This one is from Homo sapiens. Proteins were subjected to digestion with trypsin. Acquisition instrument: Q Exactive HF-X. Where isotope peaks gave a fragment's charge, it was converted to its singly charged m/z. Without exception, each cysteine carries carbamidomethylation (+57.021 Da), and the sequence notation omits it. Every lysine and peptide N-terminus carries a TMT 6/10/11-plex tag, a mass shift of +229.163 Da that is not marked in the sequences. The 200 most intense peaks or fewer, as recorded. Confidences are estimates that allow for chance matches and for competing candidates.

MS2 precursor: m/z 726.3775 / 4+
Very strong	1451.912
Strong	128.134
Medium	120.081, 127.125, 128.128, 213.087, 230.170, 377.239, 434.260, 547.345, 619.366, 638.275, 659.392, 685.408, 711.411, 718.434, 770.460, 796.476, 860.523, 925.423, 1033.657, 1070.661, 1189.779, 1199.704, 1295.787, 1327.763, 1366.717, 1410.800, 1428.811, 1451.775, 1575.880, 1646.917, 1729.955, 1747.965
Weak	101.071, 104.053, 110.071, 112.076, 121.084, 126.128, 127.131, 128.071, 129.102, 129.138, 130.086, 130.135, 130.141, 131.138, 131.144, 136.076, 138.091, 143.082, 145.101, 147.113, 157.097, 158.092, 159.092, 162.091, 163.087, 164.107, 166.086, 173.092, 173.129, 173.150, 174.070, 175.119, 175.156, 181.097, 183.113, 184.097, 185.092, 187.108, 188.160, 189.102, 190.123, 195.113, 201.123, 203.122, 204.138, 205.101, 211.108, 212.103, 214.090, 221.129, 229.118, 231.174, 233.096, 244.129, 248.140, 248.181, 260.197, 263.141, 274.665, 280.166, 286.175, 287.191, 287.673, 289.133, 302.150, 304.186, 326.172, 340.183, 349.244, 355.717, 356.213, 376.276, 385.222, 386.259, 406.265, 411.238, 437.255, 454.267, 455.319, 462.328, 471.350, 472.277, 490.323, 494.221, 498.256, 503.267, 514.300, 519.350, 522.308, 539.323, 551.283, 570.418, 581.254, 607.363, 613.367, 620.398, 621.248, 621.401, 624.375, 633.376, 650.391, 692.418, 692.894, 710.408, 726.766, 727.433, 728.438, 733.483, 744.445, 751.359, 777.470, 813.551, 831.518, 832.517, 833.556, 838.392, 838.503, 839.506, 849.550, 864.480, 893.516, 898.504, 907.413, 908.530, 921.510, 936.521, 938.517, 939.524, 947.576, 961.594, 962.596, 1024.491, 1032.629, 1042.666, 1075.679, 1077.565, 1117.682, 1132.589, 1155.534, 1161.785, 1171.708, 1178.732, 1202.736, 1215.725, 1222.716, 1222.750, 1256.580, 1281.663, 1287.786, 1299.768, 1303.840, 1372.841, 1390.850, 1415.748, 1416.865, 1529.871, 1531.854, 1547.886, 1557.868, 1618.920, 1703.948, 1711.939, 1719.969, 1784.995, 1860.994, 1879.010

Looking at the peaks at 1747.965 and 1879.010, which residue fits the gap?
The two peaks differ by 131.045; this matches methionine (M), residue mass 131.040.

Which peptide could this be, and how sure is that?
GSEKPLEQTFATMVSSLGSGMMR
Conf.: confident

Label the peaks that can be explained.
175.119 = y1, 494.221 = y4, 581.254 = y5, 638.275 = y6, 751.359 = y7, 838.392 = y8, 925.423 = y9, 1024.491 = y10, 1155.534 = y11, 1256.580 = y12, 287.191 = b1, 503.267 = b3, 860.523 = b4, 1070.661 = b6, 1199.704 = b7, 1327.763 = b8, 1428.811 = b9, 1575.880 = b10, 1646.917 = b11, 1747.965 = b12, 1879.010 = b13, 158.092 = y1-NH3, 289.133 = y2-NH3, 621.248 = y6-NH3, 907.413 = y9-H2O, 356.213 = b2-H2O, 1410.800 = b9-H2O, 1557.868 = b10-H2O, 1729.955 = b12-H2O, 1860.994 = b13-H2O, 1042.666 = a6, 1171.708 = a7, 1299.768 = a8, 1547.886 = a10, 1618.920 = a11, 1719.969 = a12, 101.071 = immonium Q, 104.053 = immonium M, 120.081 = immonium F, 230.170 = cleaved tag, 126.128 = reporter ion, 127.125 = reporter ion, 127.131 = reporter ion, 128.128 = reporter ion, 128.134 = reporter ion, 129.138 = reporter ion, 130.135 = reporter ion, 130.141 = reporter ion, 131.138 = reporter ion, 131.144 = reporter ion, 121.084 = immonium F 13C, 231.174 = cleaved tag 13C